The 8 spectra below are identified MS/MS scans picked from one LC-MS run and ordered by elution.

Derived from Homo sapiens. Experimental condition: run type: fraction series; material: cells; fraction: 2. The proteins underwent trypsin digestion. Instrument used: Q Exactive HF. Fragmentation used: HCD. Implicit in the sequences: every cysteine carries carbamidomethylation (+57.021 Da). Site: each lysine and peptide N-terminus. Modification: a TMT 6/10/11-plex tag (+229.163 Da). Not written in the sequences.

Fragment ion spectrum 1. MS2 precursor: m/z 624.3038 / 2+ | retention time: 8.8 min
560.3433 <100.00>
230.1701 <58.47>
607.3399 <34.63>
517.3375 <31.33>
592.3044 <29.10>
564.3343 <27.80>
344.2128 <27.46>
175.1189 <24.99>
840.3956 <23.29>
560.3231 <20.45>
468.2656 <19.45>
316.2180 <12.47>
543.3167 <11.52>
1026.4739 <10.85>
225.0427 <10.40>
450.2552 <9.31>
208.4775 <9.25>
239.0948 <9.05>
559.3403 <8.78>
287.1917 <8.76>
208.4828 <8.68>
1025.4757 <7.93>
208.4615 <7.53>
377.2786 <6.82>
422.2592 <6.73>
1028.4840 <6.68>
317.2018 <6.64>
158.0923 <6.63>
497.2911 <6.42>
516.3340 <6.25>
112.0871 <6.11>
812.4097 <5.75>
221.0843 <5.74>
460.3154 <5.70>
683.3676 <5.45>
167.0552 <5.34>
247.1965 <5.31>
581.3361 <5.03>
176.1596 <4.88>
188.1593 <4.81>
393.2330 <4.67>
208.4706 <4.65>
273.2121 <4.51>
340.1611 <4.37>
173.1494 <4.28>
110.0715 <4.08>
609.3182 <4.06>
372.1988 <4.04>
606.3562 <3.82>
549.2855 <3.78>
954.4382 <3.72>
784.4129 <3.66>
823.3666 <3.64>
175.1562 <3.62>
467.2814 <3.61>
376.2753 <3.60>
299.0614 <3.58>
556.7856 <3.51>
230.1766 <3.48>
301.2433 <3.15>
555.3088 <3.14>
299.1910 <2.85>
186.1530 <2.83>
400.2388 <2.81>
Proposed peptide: NPGGQEM[Oxidation]NR, probability 0.90
Annotation: 112.0871 imm(R-NH3), 158.0923 y(1)-NH3, 175.1189 y(1), 230.1701 intact tag, 316.2180 a(1), 344.2128 b(1), 372.1988 y(3)-CH4SO, 555.3088 b(4), 592.3044 precursor-CH4SO++, 683.3676 b(5), 784.4129 a(6), 812.4097 b(6), 840.3956 y(8)-CH4SO

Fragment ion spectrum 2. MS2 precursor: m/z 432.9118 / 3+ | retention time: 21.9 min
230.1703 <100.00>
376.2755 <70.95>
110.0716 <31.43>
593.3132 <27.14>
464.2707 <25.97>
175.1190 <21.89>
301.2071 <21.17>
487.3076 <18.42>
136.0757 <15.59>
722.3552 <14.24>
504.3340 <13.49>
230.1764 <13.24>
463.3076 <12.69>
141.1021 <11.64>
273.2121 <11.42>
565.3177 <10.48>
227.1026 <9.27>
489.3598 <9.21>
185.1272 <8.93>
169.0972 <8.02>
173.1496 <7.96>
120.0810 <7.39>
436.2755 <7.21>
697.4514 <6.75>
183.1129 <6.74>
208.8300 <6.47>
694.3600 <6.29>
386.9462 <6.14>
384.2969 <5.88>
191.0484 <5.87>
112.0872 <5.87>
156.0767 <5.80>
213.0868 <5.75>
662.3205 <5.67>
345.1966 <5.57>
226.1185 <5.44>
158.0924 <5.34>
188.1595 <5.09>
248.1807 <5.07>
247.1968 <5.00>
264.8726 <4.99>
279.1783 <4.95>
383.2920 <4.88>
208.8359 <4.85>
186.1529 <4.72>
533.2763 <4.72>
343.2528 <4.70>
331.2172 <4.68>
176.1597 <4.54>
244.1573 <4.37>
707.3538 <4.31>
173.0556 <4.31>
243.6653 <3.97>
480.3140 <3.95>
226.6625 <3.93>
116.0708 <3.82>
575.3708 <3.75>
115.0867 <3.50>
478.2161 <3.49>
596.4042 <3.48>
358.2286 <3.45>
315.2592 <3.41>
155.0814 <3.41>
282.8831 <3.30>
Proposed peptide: AYEEAQK, probability 0.98
Annotation: 136.0757 imm(Y), 230.1703 intact tag, 244.1573 y(2)-NH3++, 273.2121 a(1), 301.2071 b(1), 376.2755 y(1), 436.2755 a(2), 464.2707 b(2), 487.3076 y(2)-NH3, 504.3340 y(2), 565.3177 a(3), 575.3708 y(3), 593.3132 b(3), 694.3600 a(4), 722.3552 b(4)

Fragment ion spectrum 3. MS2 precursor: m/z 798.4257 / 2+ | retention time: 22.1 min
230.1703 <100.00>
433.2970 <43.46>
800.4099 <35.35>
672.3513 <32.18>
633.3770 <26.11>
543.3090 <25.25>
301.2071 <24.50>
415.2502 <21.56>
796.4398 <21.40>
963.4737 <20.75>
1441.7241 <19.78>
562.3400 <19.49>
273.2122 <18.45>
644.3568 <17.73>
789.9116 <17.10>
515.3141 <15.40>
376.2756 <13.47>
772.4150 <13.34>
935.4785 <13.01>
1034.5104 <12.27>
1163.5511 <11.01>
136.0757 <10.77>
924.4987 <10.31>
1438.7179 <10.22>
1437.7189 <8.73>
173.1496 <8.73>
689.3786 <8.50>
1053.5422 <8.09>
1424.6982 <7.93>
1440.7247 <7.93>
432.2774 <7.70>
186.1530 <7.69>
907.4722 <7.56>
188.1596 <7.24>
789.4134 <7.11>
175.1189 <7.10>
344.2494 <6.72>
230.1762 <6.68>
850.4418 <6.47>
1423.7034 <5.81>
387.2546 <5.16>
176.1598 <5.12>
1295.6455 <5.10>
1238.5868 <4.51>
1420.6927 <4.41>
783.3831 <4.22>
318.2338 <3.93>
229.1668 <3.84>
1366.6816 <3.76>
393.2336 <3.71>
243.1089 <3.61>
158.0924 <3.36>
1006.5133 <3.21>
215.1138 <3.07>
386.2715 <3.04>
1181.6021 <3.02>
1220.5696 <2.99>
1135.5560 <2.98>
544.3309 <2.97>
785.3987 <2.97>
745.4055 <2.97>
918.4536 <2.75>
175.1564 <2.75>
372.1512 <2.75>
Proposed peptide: ANQEQYAEGK, probability 0.99
Annotation: 136.0757 imm(Y), 215.1138 internal NQ-CO, 230.1703 intact tag, 243.1089 internal NQ, 273.2122 a(1), 301.2071 b(1), 372.1512 internal NQE, 376.2756 y(1), 387.2546 a(2), 415.2502 b(2), 433.2970 y(2), 515.3141 a(3), 543.3090 b(3), 544.3309 y(3)-H2O, 562.3400 y(3), 633.3770 y(4), 644.3568 a(4), 672.3513 b(4), 772.4150 a(5), 783.3831 b(5)-NH3, 789.4134 precursor-H2O++, 789.9116 precursor-NH3++, 796.4398 y(5), 800.4099 b(5), 907.4722 y(6)-NH3, 924.4987 y(6), 935.4785 a(6), 963.4737 b(6), 1006.5133 a(7), 1034.5104 b(7), 1053.5422 y(7), 1135.5560 a(8), 1163.5511 b(8), 1181.6021 y(8), 1220.5696 b(9), 1295.6455 y(9)

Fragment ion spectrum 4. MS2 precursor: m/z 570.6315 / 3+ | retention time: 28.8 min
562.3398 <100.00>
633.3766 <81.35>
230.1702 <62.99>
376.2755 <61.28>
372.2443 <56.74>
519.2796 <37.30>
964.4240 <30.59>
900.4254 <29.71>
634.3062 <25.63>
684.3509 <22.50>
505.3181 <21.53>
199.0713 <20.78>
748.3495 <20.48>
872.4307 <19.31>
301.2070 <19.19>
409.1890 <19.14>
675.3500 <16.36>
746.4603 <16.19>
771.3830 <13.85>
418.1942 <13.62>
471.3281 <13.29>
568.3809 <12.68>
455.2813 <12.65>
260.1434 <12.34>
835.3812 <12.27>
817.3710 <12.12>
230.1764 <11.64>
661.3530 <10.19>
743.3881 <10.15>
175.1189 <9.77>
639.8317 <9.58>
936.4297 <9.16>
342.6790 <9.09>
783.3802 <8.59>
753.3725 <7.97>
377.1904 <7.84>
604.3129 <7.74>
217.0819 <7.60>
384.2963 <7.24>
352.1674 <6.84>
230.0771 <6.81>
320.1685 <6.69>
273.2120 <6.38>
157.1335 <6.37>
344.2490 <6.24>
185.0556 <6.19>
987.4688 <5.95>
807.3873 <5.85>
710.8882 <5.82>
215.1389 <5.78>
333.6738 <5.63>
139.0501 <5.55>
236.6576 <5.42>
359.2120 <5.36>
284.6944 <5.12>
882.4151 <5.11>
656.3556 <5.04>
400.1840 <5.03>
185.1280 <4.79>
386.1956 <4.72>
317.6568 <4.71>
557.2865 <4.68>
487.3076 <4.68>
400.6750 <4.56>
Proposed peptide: AAM[Oxidation]DNSEIAGEK, probability 0.99
Annotation: 157.1335 internal IA-CO, 185.1280 internal IA, 199.0713 internal SE-H2O, 217.0819 internal SE, 230.0771 internal DN, 230.1702 intact tag, 273.2120 a(1), 301.2070 b(1), 344.2490 a(2), 372.2443 b(2), 376.2755 y(1), 455.2813 b(3)-CH4SO, 487.3076 y(2)-H2O, 505.3181 y(2), 519.2796 b(3), 562.3398 y(3), 633.3766 y(4), 634.3062 b(4), 684.3509 b(5)-CH4SO, 746.4603 y(5), 748.3495 b(5), 771.3830 b(6)-CH4SO, 807.3873 a(6), 817.3710 b(6)-H2O, 835.3812 b(6), 900.4254 b(7)-CH4SO, 936.4297 a(7), 964.4240 b(7)

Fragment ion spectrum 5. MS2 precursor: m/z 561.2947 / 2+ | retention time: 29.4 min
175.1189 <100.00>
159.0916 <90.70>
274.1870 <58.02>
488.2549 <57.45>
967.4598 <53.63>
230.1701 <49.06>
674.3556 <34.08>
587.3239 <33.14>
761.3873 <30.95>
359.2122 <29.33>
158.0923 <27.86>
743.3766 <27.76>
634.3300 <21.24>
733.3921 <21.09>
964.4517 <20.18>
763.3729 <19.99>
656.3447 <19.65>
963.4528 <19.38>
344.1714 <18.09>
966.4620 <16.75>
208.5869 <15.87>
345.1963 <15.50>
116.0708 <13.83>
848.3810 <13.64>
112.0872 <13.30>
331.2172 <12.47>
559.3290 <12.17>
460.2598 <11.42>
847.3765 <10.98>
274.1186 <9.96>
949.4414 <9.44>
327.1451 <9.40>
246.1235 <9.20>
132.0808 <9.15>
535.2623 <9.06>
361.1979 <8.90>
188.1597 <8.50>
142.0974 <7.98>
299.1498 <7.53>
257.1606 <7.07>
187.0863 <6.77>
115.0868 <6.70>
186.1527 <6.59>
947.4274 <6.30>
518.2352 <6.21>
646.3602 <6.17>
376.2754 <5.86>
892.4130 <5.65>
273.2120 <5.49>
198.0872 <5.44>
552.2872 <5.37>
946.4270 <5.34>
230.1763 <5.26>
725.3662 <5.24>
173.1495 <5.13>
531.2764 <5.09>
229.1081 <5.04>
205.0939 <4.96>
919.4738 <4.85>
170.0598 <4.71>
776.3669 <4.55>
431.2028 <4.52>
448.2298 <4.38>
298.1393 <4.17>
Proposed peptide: EEVSSWR, probability 0.99
Annotation: 112.0872 imm(R-NH3), 158.0923 y(1)-NH3, 159.0916 imm(W), 175.1189 y(1), 230.1701 intact tag, 246.1235 internal SW-CO, 274.1186 internal SW, 331.2172 a(1), 344.1714 y(2)-NH3, 359.2122 b(1), 361.1979 y(2), 431.2028 y(3)-NH3, 448.2298 y(3), 460.2598 a(2), 488.2549 b(2), 518.2352 y(4)-NH3, 535.2623 y(4), 552.2872 precursor-H2O++, 559.3290 a(3), 587.3239 b(3), 634.3300 y(5), 646.3602 a(4), 656.3447 b(4)-H2O, 674.3556 b(4), 733.3921 a(5), 743.3766 b(5)-H2O, 761.3873 b(5), 763.3729 y(6)

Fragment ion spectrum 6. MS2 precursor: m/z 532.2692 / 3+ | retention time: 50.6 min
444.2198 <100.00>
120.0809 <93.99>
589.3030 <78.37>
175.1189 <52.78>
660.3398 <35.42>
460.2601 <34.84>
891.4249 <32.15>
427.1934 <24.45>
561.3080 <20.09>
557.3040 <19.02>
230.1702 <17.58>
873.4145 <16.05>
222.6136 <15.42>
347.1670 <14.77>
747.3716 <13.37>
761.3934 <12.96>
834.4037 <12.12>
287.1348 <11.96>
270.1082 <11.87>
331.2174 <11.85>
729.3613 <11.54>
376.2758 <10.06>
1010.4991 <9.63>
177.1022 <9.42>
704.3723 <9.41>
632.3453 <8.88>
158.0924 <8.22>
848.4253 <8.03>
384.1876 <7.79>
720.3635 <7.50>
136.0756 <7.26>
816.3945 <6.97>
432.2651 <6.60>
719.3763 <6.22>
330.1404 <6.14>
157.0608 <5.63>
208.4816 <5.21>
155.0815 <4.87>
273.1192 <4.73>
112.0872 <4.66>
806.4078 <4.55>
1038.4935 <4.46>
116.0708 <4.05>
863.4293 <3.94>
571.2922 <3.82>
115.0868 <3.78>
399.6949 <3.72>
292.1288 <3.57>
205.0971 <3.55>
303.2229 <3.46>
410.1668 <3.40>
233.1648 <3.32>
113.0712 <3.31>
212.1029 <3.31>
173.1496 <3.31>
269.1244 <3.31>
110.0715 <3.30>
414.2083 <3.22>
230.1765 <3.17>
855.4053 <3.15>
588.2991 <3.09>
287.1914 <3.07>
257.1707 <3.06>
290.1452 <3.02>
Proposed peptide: TEEASSGFLPGDR, probability 0.99
Annotation: 112.0872 imm(R-NH3), 120.0809 imm(F), 155.0815 internal PG, 158.0924 y(1)-NH3, 175.1189 y(1), 177.1022 internal GF-CO, 205.0971 internal GF, 222.6136 y(4)++, 230.1702 intact tag, 270.1082 internal PGD, 273.1192 y(2)-NH3, 290.1452 y(2), 292.1288 internal SGF, 303.2229 a(1), 330.1404 y(3)-NH3, 331.2174 b(1), 347.1670 y(3), 427.1934 y(4)-NH3, 432.2651 a(2), 444.2198 y(4), 460.2601 b(2), 557.3040 y(5), 561.3080 a(3), 571.2922 b(3)-H2O, 589.3030 b(3), 632.3453 a(4), 660.3398 b(4), 704.3723 y(6), 719.3763 a(5), 729.3613 b(5)-H2O, 747.3716 b(5), 761.3934 y(7), 806.4078 a(6), 816.3945 b(6)-H2O, 834.4037 b(6), 848.4253 y(8), 863.4293 a(7), 873.4145 b(7)-H2O, 891.4249 b(7), 1010.4991 a(8), 1038.4935 b(8)

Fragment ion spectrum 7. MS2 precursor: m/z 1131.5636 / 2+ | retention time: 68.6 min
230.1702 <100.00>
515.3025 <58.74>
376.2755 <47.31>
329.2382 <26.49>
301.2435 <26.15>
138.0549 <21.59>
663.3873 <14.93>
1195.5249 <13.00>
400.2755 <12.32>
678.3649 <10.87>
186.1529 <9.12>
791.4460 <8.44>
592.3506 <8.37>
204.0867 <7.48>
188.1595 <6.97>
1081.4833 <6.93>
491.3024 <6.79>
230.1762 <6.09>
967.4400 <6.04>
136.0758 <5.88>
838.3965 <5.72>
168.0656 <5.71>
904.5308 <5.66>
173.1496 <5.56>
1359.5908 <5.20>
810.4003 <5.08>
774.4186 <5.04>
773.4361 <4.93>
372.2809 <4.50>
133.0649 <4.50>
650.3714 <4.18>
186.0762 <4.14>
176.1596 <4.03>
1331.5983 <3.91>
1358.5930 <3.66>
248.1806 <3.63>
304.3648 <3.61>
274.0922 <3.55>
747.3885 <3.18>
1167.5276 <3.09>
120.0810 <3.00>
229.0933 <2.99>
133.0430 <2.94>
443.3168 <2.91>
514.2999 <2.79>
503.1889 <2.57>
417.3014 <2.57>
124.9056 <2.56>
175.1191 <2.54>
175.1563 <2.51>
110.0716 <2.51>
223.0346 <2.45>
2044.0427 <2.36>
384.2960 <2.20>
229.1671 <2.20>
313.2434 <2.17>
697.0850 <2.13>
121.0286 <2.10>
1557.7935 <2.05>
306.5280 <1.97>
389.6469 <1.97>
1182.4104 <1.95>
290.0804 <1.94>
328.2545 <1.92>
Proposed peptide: VADYCENNYIQATDK, probability 0.99
Annotation: 133.0430 imm(C(cam)), 136.0758 imm(Y), 229.0933 internal NN, 230.1702 intact tag, 290.0804 internal CE, 301.2435 a(1), 329.2382 b(1), 372.2809 a(2), 376.2755 y(1), 400.2755 b(2), 491.3024 y(2), 515.3025 b(3), 592.3506 y(3), 650.3714 a(4), 663.3873 y(4), 678.3649 b(4), 773.4361 y(5)-H2O, 774.4186 y(5)-NH3, 791.4460 y(5), 810.4003 a(5), 838.3965 b(5), 904.5308 y(6), 967.4400 b(6), 1081.4833 b(7), 1167.5276 a(8), 1195.5249 b(8), 1358.5930 b(9), 1359.5908 b(9) isotope

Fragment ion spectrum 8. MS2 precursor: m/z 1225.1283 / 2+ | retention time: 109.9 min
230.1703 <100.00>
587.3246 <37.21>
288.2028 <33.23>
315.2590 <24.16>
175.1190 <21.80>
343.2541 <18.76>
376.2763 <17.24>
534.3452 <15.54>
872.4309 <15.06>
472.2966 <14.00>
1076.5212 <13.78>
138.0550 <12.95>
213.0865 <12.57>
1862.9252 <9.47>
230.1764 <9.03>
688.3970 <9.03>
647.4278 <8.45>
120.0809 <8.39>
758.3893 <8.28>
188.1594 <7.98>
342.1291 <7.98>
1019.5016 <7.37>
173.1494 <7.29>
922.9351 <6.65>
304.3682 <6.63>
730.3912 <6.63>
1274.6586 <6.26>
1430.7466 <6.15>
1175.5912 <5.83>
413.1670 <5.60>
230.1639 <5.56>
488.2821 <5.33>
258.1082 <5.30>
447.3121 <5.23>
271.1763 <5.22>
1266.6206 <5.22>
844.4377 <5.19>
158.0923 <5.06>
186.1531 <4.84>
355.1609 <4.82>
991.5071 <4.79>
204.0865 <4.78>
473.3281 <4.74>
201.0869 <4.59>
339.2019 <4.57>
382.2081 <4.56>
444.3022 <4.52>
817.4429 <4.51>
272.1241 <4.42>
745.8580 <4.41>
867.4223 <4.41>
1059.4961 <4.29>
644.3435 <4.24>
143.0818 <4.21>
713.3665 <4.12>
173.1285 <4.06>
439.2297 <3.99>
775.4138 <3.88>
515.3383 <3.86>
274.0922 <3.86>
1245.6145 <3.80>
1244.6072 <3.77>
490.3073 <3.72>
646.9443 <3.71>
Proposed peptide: IEDGNNFGVSIQEETVAELR, probability 0.99
Annotation: 120.0809 imm(F), 158.0923 y(1)-NH3, 175.1190 y(1), 201.0869 internal AE, 230.1703 intact tag, 258.1082 internal QE, 271.1763 y(2)-NH3, 288.2028 y(2), 315.2590 a(1), 343.2541 b(1), 444.3022 a(2), 472.2966 b(2), 488.2821 y(4), 587.3246 b(3), 644.3435 b(4), 688.3970 y(6), 730.3912 a(5), 758.3893 b(5), 817.4429 y(7), 844.4377 a(6), 872.4309 b(6), 991.5071 a(7), 1019.5016 b(7), 1059.4961 b(8)-NH3, 1076.5212 b(8), 1175.5912 b(9), 1244.6072 b(10)-H2O, 1245.6145 b(10)-H2O isotope, 1274.6586 y(11), 1430.7466 y(13)